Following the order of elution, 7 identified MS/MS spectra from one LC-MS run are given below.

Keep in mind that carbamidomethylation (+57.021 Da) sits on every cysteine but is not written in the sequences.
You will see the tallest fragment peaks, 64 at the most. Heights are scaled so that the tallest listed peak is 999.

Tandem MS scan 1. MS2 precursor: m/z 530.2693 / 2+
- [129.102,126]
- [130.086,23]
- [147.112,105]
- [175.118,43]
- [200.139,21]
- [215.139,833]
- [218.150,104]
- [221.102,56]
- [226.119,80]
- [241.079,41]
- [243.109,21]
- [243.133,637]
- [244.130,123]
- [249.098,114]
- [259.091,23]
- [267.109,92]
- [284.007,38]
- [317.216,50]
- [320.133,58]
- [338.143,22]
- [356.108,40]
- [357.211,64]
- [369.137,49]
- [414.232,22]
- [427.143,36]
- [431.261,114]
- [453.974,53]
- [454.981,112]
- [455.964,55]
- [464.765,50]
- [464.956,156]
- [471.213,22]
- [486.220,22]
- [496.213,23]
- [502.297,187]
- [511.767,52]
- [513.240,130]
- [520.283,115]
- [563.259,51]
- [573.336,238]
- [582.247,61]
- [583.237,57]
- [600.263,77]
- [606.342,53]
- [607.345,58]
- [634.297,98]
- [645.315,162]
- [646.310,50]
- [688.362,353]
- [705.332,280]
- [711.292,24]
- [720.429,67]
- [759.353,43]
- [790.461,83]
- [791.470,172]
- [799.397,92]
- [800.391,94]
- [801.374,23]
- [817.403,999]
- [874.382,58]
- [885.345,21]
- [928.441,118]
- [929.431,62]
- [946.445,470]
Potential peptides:
1) IEEDAANVAK, 99%
Calculated mass: 1058.5244 Da
Protein: Thioredoxin domain-containing protein 3 (NME8, Q8N427)
Precursor neutral mass: 1058.524 Da
Matched peaks: 129.102: y1-H2O | 130.086: y1-NH3 | 147.112: y1 | 200.139: y2-H2O | 215.139: a2 | 218.150: y2 | 241.079: internal EE-H2O | 243.133: b2 | 259.091: internal EE | 317.216: y3 | 414.232: y4-NH3 | 431.261: y4 | 502.297: y5 | 573.336: y6 | 688.362: y7 | 799.397: y8-H2O | 817.403: y8 | 928.441: y9-H2O | 946.445: y9

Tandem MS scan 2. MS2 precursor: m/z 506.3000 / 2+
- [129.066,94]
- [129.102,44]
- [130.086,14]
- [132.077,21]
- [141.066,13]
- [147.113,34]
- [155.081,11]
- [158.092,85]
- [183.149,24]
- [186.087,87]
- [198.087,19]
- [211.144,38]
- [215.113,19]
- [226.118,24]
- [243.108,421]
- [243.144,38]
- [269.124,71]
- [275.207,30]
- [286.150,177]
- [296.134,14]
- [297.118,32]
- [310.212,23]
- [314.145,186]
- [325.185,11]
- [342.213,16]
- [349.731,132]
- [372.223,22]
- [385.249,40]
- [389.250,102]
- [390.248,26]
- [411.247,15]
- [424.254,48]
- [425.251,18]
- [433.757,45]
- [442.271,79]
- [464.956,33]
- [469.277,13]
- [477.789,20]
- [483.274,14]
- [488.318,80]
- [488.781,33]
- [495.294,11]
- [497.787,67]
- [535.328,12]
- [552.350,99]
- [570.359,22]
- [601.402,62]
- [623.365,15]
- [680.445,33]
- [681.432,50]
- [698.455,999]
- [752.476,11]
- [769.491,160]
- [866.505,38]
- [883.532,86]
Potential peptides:
1) GANAPLVNKK, 99%
Calculated mass: 1010.5873 Da
Protein: Thioredoxin domain-containing protein 3 (NME8, Q8N427)
Precursor neutral mass: 1010.585 Da
Matched peaks: 129.066: b2 | 129.102: y1-H2O | 130.086: y1-NH3 | 147.113: y1 | 158.092: internal AN-CO | 183.149: internal PL-CO | 186.087: internal AN | 211.144: internal PL | 215.113: a3 | 243.108: b3 | 243.144: internal NK | 275.207: y2 | 286.150: a4 | 296.134: b4-H2O | 297.118: b4-NH3 | 310.212: internal PLV | 314.145: b4 | 342.213: internal VNK | 349.731: y6²⁺ | 372.223: y3-NH3 | 385.249: y7²⁺ | 389.250: y3 | 424.254: internal PLVN | 433.757: y8-NH3²⁺ | 442.271: y8²⁺ | 469.277: y9-NH3²⁺ | 477.789: y9²⁺ | 488.318: y4 | 497.787: precursor-NH3²⁺ | 552.350: internal PLVNK | 601.402: y5 | 681.432: y6-NH3 | 698.455: y6 | 769.491: y7 | 866.505: y8-NH3 | 883.532: y8

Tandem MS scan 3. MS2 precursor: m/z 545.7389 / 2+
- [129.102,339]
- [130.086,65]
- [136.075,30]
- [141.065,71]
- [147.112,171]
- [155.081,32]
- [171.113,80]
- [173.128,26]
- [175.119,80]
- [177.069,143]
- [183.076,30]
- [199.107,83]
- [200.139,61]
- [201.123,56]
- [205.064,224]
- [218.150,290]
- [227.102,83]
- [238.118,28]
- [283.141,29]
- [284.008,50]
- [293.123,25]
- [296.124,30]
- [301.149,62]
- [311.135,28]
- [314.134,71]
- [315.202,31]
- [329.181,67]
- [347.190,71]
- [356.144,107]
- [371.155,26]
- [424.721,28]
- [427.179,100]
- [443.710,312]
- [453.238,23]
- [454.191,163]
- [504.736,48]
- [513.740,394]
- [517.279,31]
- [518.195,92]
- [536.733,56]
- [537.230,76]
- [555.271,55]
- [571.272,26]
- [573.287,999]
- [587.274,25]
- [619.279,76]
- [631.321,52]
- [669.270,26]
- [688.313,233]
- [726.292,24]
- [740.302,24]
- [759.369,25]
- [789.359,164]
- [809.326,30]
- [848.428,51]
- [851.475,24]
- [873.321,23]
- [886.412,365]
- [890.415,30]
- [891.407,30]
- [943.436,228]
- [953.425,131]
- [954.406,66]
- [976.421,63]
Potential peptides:
1) M[Oxidation]GPTDPEEAK, 99%
Calculated mass: 1089.4648 Da
Protein: Thioredoxin domain-containing protein 3 (NME8, Q8N427)
Precursor neutral mass: 1089.463 Da
Matched peaks: 129.102: y1-H2O | 130.086: y1-NH3 | 141.065: b2-CH4SO | 147.112: y1 | 155.081: internal GP | 171.113: internal PT-CO | 177.069: a2 | 199.107: internal PT | 200.139: y2-H2O | 201.123: y2-NH3 | 205.064: b2 | 218.150: y2 | 227.102: internal PE | 238.118: b3-CH4SO | 296.124: internal PTD-H2O | 314.134: internal PTD | 329.181: y3-H2O | 347.190: y3 | 356.144: internal PEE | 371.155: internal GPTD | 427.179: internal PEEA | 443.710: y8²⁺ | 454.191: b5-CH4SO | 513.740: precursor-CH4SO²⁺ | 518.195: b5 | 536.733: precursor-H2O²⁺ | 537.230: precursor-NH3²⁺ | 555.271: y5-H2O | 573.287: y5 | 669.270: internal PTDPEE | 688.313: y6 | 789.359: y7 | 809.326: b8-CH4SO | 873.321: b8 | 886.412: y8 | 943.436: y9

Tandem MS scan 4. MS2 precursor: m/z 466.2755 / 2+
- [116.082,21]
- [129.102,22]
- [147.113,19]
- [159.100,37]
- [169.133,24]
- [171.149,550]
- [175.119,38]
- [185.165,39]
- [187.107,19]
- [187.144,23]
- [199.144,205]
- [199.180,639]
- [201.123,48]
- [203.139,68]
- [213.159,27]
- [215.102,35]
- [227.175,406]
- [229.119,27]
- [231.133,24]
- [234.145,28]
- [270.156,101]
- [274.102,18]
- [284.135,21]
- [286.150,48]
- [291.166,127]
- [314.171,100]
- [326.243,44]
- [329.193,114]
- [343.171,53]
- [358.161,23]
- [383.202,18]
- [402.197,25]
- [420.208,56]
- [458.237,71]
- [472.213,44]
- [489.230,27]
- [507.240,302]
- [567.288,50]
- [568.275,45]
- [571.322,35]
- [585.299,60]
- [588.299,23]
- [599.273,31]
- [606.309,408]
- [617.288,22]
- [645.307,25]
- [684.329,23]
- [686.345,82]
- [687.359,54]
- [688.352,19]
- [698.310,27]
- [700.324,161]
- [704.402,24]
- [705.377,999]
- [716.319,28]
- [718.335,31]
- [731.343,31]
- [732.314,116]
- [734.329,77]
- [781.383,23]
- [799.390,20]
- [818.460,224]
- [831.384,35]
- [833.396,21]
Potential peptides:
1) ILVVSQ[Deamidated]GSK, 99%
Calculated mass: 930.5386 Da
Protein: Thioredoxin domain-containing protein 3 (NME8, Q8N427)
Precursor neutral mass: 930.536 Da
Matched peaks: 129.102: y1-H2O | 147.113: y1 | 171.149: internal VV-CO | 185.165: internal LV-CO | 187.107: internal VS | 199.144: internal VV | 199.180: a2 | 213.159: internal LV | 227.175: b2 | 234.145: y2 | 274.102: internal SQ[Deamidated]G | 291.166: y3 | 326.243: b3 | 402.197: y4-H2O | 420.208: y4 | 489.230: y5-H2O | 507.240: y5 | 588.299: y6-H2O | 606.309: y6 | 687.359: y7-H2O | 688.352: y7-NH3 | 705.377: y7 | 818.460: y8

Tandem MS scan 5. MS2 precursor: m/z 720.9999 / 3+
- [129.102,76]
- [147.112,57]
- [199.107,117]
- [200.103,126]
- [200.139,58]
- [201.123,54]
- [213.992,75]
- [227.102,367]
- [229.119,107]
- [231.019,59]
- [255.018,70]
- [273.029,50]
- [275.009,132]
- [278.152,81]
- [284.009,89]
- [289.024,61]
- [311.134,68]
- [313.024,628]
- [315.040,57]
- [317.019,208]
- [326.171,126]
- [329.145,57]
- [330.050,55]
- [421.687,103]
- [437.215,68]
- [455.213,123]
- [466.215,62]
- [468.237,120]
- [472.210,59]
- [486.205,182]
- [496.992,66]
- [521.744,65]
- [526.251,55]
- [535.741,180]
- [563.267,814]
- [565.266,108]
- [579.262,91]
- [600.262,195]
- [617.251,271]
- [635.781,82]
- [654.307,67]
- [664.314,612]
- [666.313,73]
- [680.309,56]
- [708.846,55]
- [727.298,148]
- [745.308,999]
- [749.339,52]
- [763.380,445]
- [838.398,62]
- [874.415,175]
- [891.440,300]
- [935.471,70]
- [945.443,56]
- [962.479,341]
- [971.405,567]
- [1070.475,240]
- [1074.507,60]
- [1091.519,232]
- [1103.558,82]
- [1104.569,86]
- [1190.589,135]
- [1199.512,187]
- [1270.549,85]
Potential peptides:
1) ERSEDQPEVEAQVTPGMMK, 99%
Calculated mass: 2159.9827 Da
Protein: Thioredoxin domain-containing protein 3 (NME8, Q8N427)
Precursor neutral mass: 2159.978 Da
Matched peaks: 129.102: y1-H2O | 147.112: y1 | 199.107: internal TP | 200.103: internal AQ | 201.123: internal VT | 227.102: internal PE | 229.119: internal EV | 278.152: y2 | 311.134: internal EAQ-H2O | 326.171: internal PEV | 329.145: internal EAQ | 421.687: b7²⁺ | 437.215: y8-H2O²⁺ | 455.213: internal PEVE | 466.215: y4 | 486.205: b8²⁺ | 526.251: internal PEVEA | 535.741: b9²⁺ | 563.267: y5 | 600.262: b10²⁺ | 617.251: b5 | 635.781: b11²⁺ | 654.307: internal PEVEAQ | 664.314: y6 | 708.846: y13²⁺ | 727.298: b6-H2O | 745.308: b6 | 749.339: b13²⁺ | 763.380: y7 | 874.415: y8-NH3 | 891.440: y8 | 945.443: y9-NH3 | 962.479: y9 | 971.405: b8 | 1070.475: b9 | 1091.519: y10 | 1190.589: y11 | 1199.512: b10 | 1270.549: b11

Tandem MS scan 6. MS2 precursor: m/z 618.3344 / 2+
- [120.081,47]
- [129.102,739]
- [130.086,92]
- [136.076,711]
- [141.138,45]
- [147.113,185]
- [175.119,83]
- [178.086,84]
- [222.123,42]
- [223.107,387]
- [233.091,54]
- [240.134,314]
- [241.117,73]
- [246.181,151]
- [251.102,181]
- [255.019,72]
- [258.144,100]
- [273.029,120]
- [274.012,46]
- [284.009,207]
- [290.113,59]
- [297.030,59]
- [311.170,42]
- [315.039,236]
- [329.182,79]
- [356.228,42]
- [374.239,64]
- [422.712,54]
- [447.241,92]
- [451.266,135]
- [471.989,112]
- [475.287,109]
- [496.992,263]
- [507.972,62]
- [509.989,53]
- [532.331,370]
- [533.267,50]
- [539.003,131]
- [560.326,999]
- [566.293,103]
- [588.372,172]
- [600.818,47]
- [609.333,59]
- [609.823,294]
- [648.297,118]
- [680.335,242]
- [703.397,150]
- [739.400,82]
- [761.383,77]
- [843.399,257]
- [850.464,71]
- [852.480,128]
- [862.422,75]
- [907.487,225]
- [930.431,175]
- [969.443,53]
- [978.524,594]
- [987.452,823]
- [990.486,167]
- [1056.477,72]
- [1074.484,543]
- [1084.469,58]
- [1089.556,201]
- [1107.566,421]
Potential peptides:
1) KEAGFDLTQVK, 99%
Calculated mass: 1234.6558 Da
Protein: Thioredoxin domain-containing protein 3 (NME8, Q8N427)
Precursor neutral mass: 1234.654 Da
Matched peaks: 120.081: imm F | 129.102: y1-H2O | 130.086: y1-NH3 | 147.113: y1 | 240.134: b2-H2O | 241.117: b2-NH3 | 246.181: y2 | 258.144: b2 | 311.170: b3-H2O | 329.182: b3 | 356.228: y3-H2O | 374.239: y3 | 422.712: b8-H2O²⁺ | 475.287: y4 | 533.267: b5 | 588.372: y5 | 609.333: precursor-H2O²⁺ | 609.823: precursor-NH3²⁺ | 648.297: b6 | 703.397: y6 | 761.383: b7 | 850.464: y7 | 862.422: b8 | 907.487: y8 | 978.524: y9 | 990.486: b9 | 1089.556: b10 | 1107.566: y10

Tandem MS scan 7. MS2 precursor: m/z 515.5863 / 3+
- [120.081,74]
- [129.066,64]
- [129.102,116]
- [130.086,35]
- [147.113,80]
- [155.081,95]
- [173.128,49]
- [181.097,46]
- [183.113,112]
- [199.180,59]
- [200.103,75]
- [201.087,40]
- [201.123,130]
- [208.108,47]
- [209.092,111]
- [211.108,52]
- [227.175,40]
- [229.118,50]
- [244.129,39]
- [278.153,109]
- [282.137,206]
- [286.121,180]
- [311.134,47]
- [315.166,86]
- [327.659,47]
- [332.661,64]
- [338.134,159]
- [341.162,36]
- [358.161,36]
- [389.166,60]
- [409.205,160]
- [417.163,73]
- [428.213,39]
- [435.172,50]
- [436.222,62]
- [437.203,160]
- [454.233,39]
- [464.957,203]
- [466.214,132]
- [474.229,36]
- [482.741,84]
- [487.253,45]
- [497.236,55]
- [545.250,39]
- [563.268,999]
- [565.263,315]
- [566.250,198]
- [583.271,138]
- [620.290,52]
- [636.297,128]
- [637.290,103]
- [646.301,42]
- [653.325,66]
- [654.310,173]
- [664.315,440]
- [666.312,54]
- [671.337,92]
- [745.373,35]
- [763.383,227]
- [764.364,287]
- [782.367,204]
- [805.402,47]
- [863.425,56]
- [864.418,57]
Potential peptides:
1) QPEVEAQVTPGMMK, 99%
Calculated mass: 1543.7375 Da
Protein: Thioredoxin domain-containing protein 3 (NME8, Q8N427)
Precursor neutral mass: 1543.737 Da
Matched peaks: 129.102: y1-H2O | 130.086: y1-NH3 | 147.113: y1 | 155.081: internal PG | 173.128: internal VT-CO | 183.113: internal VT-H2O | 200.103: internal AQ | 201.087: internal EA | 201.123: internal VT | 208.108: b2-H2O | 209.092: b2-NH3 | 211.108: internal EV-H2O | 229.118: internal EV | 278.153: y2 | 282.137: y5²⁺ | 286.121: internal PGM | 332.661: y6²⁺ | 338.134: b3-NH3 | 358.161: internal EVE | 417.163: internal PGMM | 428.213: internal VEAQ | 436.222: b4-H2O | 437.203: b4-NH3 | 454.233: b4 | 466.214: y4 | 563.268: y5 | 565.263: b5-H2O | 566.250: b5-NH3 | 583.271: b5 | 636.297: b6-H2O | 646.301: y6-H2O | 654.310: b6 | 664.315: y6 | 745.373: y7-H2O | 763.383: y7 | 764.364: b7-H2O | 782.367: b7 | 863.425: b8-H2O

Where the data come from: The sample analysed here came from Homo sapiens. Peptide fragmentation: HCD.